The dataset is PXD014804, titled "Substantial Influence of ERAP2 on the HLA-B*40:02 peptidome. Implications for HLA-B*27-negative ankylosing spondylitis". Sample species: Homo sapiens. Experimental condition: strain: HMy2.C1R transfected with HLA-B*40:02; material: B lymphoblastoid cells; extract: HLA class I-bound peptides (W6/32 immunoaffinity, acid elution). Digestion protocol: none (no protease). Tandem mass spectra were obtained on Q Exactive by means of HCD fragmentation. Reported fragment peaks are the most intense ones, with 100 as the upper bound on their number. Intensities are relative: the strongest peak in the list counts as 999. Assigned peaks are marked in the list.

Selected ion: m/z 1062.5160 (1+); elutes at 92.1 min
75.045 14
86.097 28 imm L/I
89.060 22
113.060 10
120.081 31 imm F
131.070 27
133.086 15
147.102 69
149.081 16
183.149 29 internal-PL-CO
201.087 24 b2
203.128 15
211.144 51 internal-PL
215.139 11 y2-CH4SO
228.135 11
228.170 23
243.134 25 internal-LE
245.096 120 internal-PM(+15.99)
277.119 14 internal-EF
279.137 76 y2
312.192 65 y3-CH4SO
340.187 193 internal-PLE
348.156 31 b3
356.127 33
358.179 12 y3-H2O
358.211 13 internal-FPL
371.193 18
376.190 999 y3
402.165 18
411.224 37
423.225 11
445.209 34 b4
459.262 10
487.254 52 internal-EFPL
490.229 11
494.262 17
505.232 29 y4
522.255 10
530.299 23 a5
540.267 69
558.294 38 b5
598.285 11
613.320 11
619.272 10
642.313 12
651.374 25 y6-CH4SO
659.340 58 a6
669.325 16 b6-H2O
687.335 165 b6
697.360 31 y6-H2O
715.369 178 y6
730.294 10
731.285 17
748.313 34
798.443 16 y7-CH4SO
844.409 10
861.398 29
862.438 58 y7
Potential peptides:
1) AEFPLEPM(+15.99)L (prob. 99%)
Error: -1.5 ppm | Source protein: ATP-dependent RNA helicase DHX8 (DHX8, Q14562) | Residues: 981-989 | Taxon: Homo sapiens | Observed mass: 1061.509 Da | Residues the ladder does not order: A1-E2, M8-L9